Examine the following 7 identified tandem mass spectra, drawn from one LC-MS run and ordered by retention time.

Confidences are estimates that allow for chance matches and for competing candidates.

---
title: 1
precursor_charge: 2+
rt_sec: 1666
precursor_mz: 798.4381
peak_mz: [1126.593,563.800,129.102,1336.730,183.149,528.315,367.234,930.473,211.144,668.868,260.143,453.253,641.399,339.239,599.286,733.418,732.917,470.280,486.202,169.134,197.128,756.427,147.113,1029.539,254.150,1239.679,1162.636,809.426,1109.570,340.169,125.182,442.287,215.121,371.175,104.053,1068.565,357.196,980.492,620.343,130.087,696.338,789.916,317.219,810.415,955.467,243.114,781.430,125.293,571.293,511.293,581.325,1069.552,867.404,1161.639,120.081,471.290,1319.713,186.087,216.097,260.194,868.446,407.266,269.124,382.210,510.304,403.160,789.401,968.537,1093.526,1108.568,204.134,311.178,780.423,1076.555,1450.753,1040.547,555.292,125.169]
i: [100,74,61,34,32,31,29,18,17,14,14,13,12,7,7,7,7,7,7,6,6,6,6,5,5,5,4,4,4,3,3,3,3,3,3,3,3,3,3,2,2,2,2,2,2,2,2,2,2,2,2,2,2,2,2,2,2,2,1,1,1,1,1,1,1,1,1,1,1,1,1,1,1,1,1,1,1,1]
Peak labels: 147.11 (y1 +K), 260.19 (y2 +L), 317.22 (y3 +G), 528.32 (y5 +PN), 641.40 (y6 +I), 756.43 (y7 +D), 930.47 (y8 +C[+71.0371]), 1029.54 (y9 +V), 1126.59 (y10 +P), 563.80 (y10^2), 1239.68 (y11 +I), 620.34 (y11^2), 1336.73 (y12 +P), 668.87 (y12^2), 732.92 (y13^2 +K), 260.14 (b2 +MK), 357.20 (b3 +P), 470.28 (b4 +I), 955.47 (b8), 1068.57 (b9 +I), 129.10 (y1-H2O), 130.09 (y1-NH3), 511.29 (y5-NH3), 1109.57 (y10-NH3), 555.29 (y10-NH3^2), 1319.71 (y12-NH3), 243.11 (b2-NH3), 340.17 (b3-NH3), 453.25 (b4-NH3), 442.29 (a4), 789.92 (p-NH3^2), 169.13 (internal PV-CO), 183.15 (internal PI-CO), 197.13 (internal PV), 211.14 (internal PI), 269.12 (internal PNG), 339.24 (internal KPI), 371.18 (internal PVC[+71.0371]), 382.21 (internal IPNG), 407.27 (internal PIPV), 486.20 (internal PVC[+71.0371]D), 599.29 (internal PVC[+71.0371]DI), 696.34 (internal PIPVC[+71.0371]D), 104.05 (imm M), 733.42 (y13^2 13C)
Peptide call: MKPIPVC[+71.0371]DIPNGLK (confidence 90%)

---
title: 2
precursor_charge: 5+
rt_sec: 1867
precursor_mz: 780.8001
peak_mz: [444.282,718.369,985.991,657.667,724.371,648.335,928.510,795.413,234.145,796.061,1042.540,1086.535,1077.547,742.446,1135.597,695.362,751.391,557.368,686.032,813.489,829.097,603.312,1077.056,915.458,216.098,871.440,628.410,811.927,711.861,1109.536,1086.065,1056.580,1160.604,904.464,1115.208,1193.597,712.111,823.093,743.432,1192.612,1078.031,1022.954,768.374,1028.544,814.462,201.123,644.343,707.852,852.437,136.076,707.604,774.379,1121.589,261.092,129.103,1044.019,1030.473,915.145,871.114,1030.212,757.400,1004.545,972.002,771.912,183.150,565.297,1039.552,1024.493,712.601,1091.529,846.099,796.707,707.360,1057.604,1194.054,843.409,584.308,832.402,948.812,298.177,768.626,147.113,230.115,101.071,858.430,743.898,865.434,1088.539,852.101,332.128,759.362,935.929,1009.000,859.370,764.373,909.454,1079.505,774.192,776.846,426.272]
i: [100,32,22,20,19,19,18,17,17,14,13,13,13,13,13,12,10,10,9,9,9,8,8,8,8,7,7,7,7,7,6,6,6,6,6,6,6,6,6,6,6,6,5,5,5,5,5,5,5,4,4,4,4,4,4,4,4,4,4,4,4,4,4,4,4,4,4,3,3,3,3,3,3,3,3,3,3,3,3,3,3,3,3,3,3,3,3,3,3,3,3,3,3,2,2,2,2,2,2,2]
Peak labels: 147.11 (y1 +K), 234.15 (y2 +S), 444.28 (y4 +PI), 557.37 (y5 +I), 628.41 (y6 +A), 742.45 (y7 +N), 813.49 (y8 +A), 928.51 (y9 +D), 1056.58 (y10 +Q), 865.43 (y17^2), 1088.54 (b10), 811.93 (b14^2), 565.30 (b15^3 +A), 584.31 (b16^3 +G), 904.46 (b17^2 +G), 603.31 (b17^3), 985.99 (b18^2 +Y), 657.67 (b18^3), 1042.54 (b19^2 +I), 695.36 (b19^3), 1086.07 (b20^2 +S), 724.37 (b20^3), 1135.60 (b21^2 +V), 757.40 (b21^3), 1192.61 (b22^2 +N), 795.41 (b22^3), 829.10 (b23^3 +T), 948.81 (b27^3), 1091.53 (b31^3), 1115.21 (b32^3 +A), 129.10 (y1-H2O), 426.27 (y4-H2O), 1039.55 (y10-NH3), 1077.06 (b20-H2O^2), 1077.55 (b20-NH3^2), 201.12 (a2), 216.10 (internal NT), 230.12 (internal TQ), 298.18 (internal PIS), 101.07 (imm Q), 136.08 (imm Y)
Peptide call: DLVVDRGAFDRIQHAGGYISVNTSGNTQDANAIPISK (confidence 99%)
Elemental formula: C167H267N51O57; Matched intensity: 58%; Order not shown by the fragments: D1-D10, R11-H14, S24-T27, P34-I35

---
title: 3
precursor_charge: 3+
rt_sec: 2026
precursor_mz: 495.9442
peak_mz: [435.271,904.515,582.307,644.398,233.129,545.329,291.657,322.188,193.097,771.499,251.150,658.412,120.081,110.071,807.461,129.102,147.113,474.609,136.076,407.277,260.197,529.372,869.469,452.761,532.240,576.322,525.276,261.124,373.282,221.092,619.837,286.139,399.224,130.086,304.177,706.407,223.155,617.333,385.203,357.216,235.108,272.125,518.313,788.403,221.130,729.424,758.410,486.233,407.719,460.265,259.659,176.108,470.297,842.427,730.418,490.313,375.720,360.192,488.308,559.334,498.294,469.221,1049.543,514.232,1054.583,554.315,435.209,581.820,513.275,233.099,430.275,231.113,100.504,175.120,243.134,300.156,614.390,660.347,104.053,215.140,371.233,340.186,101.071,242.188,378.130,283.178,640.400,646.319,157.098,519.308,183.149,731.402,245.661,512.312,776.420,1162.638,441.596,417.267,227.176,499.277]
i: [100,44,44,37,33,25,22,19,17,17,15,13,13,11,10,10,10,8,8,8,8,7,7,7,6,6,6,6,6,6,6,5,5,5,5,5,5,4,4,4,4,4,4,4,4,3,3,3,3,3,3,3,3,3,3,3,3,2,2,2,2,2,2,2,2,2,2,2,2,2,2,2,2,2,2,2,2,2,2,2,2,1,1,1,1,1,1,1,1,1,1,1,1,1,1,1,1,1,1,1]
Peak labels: 147.11 (y1 +K), 260.20 (y2 +L), 373.28 (y3 +L), 488.31 (y4 +D), 545.33 (y5 +G), 644.40 (y6 +V), 807.46 (y7 +Y), 904.52 (y8 +P), 452.76 (y8^2), 251.15 (b2 +HL), 322.19 (b3 +A), 435.27 (b4 +L), 582.31 (b5 +M[+15.9949]), 291.66 (b5^2), 340.19 (b6^2 +P), 842.43 (b7 +Y), 129.10 (y1-H2O), 130.09 (y1-NH3), 242.19 (y2-H2O), 470.30 (y4-H2O), 304.18 (b3-H2O), 1049.54 (b10-CH4SO), 223.16 (a2), 407.28 (a4), 554.32 (a5), 474.61 (p-CH4SO^3), 157.10 (internal VG), 227.18 (internal LL), 233.13 (internal PY-CO), 261.12 (internal PY), 272.13 (internal VGD), 286.14 (internal GDL), 360.19 (internal PYV), 399.22 (internal GDLL), 532.24 (internal PYVGD), 104.05 (imm M), 110.07 (imm H), 136.08 (imm Y)
Peptide call: HLALM[+15.9949]PYVGDLLK (confidence 99%)
Elemental formula: C69H112N16O18S; Matched intensity: 69%; Order not shown by the fragments: H1-L2

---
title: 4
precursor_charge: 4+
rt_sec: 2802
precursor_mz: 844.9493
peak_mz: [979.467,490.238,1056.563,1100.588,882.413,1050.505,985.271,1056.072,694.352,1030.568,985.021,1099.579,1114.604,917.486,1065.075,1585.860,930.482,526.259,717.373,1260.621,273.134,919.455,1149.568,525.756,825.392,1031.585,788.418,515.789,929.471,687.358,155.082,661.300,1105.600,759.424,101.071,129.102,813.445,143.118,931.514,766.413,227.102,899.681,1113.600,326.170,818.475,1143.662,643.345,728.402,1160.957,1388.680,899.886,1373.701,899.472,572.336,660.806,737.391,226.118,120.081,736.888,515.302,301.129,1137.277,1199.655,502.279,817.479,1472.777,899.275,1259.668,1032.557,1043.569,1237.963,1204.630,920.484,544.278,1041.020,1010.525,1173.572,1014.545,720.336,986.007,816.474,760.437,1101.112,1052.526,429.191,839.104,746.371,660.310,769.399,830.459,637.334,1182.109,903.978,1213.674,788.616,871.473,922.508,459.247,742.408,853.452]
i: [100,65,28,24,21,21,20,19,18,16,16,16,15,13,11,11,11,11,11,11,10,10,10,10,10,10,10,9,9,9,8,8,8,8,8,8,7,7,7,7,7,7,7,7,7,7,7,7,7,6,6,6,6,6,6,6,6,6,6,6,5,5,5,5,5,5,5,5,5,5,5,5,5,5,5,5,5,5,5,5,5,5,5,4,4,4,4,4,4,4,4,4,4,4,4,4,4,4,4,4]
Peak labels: 637.33 (y5), 694.35 (y6 +G), 825.39 (y7 +M), 882.41 (y8 +G), 979.47 (y9 +P), 490.24 (y9^2), 1050.51 (y10 +A), 525.76 (y10^2), 1149.57 (y11 +V), 759.42 (b7), 917.49 (b9 +TG), 459.25 (b9^2), 1030.57 (b10 +I), 515.79 (b10^2), 1143.66 (b11 +I), 572.34 (b11^2), 1373.70 (b13 +DD), 687.36 (b13^2), 1472.78 (b14 +V), 736.89 (b14^2), 1585.86 (b15 +I), 1014.55 (b19^2), 1065.08 (b20^2 +T), 1114.60 (b21^2 +V), 1199.66 (b23^2 +VA), 899.47 (b9-H2O), 1056.07 (b20-H2O^2), 1056.56 (b20-NH3^2), 1105.60 (b21-H2O^2), 155.08 (internal PG), 226.12 (internal APG), 101.07 (imm Q), 120.08 (imm F), 526.26 (y10^2 13C), 737.39 (b14^2 13C)
Peptide call: SSIRAPFTGIIDDVIKEQGTVVAPGMGSEVFR (confidence 99%)
Elemental formula: C149H242N40O47S; Matched intensity: 53%; Order not shown by the fragments: S1-F7, T8-G9, K16-G19, S28-R32

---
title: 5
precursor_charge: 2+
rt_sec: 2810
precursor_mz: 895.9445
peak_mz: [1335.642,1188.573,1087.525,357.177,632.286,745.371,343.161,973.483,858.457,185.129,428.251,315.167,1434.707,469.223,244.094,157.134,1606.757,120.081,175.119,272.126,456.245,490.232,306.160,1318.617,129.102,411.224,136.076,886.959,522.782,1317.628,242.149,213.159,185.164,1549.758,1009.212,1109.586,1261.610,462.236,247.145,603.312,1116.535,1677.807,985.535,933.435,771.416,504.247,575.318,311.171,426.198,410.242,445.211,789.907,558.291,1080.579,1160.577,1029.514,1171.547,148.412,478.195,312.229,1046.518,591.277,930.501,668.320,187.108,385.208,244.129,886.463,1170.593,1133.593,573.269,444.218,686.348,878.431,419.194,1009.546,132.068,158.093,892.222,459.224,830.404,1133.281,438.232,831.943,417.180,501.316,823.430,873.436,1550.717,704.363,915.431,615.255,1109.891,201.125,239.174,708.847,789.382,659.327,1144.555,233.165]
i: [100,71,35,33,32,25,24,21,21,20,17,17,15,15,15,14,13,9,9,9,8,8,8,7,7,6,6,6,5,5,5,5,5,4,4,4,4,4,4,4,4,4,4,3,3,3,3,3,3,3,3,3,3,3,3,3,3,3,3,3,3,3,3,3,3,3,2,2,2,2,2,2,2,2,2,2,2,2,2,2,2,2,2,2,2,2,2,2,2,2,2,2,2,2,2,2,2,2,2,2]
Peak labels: 175.12 (y1 +R), 306.16 (y2 +M), 469.22 (y3 +Y), 632.29 (y4 +Y), 745.37 (y5 +I), 858.46 (y6 +I), 973.48 (y7 +D), 1087.53 (y8 +N), 1188.57 (y9 +T), 1335.64 (y10 +F), 668.32 (y10^2), 1434.71 (y11 +V), 1606.76 (y13 +GD), 1677.81 (y14 +A), 185.13 (b2 +IA), 242.15 (b3 +G), 357.18 (b4 +D), 456.25 (b5 +V), 603.31 (b6 +F), 704.36 (b7 +T), 933.44 (b9 +ND), 1046.52 (b10 +I), 158.09 (y1-NH3), 615.26 (y4-NH3), 1171.55 (y9-NH3), 1317.63 (y10-H2O), 1318.62 (y10-NH3), 708.85 (y11-H2O^2), 830.40 (y14-H2O^2), 438.23 (b5-H2O), 686.35 (b7-H2O), 915.43 (b9-H2O), 157.13 (a2), 428.25 (a5), 575.32 (a6), 244.09 (internal AGD), 247.15 (internal VF), 272.13 (internal GDV), 343.16 (internal NDI), 419.19 (internal GDVF), 462.24 (internal VFTN), 478.20 (internal FTND), 120.08 (imm F), 136.08 (imm Y)
Peptide call: IAGDVFTNDIIYYMR (confidence 99%)
Elemental formula: C82H123N19O24S; Matched intensity: 76%; Order not shown by the fragments: none

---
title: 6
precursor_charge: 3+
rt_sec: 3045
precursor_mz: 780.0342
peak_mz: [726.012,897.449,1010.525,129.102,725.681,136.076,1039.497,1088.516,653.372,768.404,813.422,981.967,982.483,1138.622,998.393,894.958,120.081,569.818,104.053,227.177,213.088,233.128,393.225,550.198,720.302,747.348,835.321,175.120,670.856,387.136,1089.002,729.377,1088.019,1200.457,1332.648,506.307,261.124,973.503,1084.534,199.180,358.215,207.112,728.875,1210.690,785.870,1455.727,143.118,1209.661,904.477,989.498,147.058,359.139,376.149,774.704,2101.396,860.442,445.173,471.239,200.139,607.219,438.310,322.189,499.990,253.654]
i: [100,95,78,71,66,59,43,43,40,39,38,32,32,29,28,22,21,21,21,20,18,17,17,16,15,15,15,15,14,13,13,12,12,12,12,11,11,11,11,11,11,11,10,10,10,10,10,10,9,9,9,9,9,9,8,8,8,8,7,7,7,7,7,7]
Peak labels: 175.12 (y1 +R), 322.19 (y2 +F), 393.23 (y3 +A), 506.31 (y4 +I), 253.65 (y4^2), 653.37 (y5 +F), 768.40 (y6 +D), 897.45 (y7 +E), 1010.53 (y8 +L), 1138.62 (y9 +K), 569.82 (y9^2), 1209.66 (y10 +A), 670.86 (y11^2 +M), 1455.73 (y12 +D), 813.42 (y14^2 +GI), 894.96 (y15^2 +Y), 981.97 (y16^2 +C[+71.0371]), 1039.50 (y17^2 +D), 1088.02 (y18^2 +P), 725.68 (y18^3), 261.12 (b2 +YP), 376.15 (b3 +D), 550.20 (b4 +C[+71.0371]), 998.39 (b8), 1200.46 (b10 +MA), 233.13 (a2), 200.14 (internal AK), 213.09 (internal PD), 387.14 (internal PDC[+71.0371]), 607.22 (internal PDC[+71.0371]YG), 720.30 (internal PDC[+71.0371]YGI), 104.05 (imm M), 120.08 (imm F), 136.08 (imm Y), 726.01 (y18^3 13C)
Peptide call: YPDC[+71.0371]YGIDMAKLEDFIAFR (confidence 90%)

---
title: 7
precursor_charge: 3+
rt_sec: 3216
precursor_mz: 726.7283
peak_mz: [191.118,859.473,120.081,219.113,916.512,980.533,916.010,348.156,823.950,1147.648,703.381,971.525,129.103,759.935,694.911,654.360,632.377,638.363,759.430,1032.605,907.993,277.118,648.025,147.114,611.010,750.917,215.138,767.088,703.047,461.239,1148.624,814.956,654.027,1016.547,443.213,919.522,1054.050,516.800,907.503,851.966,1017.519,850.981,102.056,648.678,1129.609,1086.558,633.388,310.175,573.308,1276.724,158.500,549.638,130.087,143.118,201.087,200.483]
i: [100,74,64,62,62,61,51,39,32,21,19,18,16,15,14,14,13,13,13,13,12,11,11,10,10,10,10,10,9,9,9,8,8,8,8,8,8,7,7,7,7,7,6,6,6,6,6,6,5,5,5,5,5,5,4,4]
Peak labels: 147.11 (y1 +K), 632.38 (y5), 919.52 (y7 +MR), 1032.61 (y8 +I), 516.80 (y8^2), 1147.65 (y9 +D), 638.36 (y10^2 +K), 694.91 (y11^2 +L), 759.43 (y12^2 +E), 823.95 (y13^2 +E), 859.47 (y14^2 +A), 916.01 (y15^2 +L), 611.01 (y15^3), 980.53 (y16^2 +E), 654.03 (y16^3), 1054.05 (y17^2 +F), 703.05 (y17^3), 219.11 (b2 +AF), 348.16 (b3 +E), 461.24 (b4 +L), 1016.55 (b17^2), 129.10 (y1-H2O), 130.09 (y1-NH3), 1129.61 (y9-H2O), 750.92 (y12-NH3^2), 814.96 (y13-H2O^2), 907.50 (y15-NH3^2), 971.53 (y16-H2O^2), 191.12 (a2), 201.09 (internal AE), 277.12 (internal FE), 443.21 (internal ELAE), 102.06 (imm E), 120.08 (imm F), 654.36 (y16^3 13C), 703.38 (y17^3 13C), 759.94 (y12^2 13C), 916.51 (y15^2 13C)
Peptide call: AFELAEELKDIMRPLFQK (confidence 99%)
Elemental formula: C100H160N24O28S; Matched intensity: 87%; Order not shown by the fragments: M12-R13, P14-Q17

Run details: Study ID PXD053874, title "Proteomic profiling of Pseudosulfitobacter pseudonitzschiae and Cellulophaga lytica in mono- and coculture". Species listed for the study: Cellulophaga lytica and Pseudosulfitobacter pseudonitzschiae. The study examines how coculture on agar affects the proteomes of the marine bacteria Pseudosulfitobacter pseudonitzschiae SW and Cellulophaga lytica PlyA2, which interact through microbial hitchhiking. Monocultures of each strain and cocultures were grown on rich marine agar, with four biological replicate plates per condition, and analysed by label-free shotgun proteomics. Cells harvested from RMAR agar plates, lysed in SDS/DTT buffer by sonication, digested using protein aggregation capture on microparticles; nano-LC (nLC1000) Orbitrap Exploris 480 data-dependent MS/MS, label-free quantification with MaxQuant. Experimental condition: material: cells from agar colonies; medium: RMAR agar (1.2% agar). Digestion of the proteins employed trypsin. Note that the data were acquired on Orbitrap Exploris 480 with HCD fragmentation.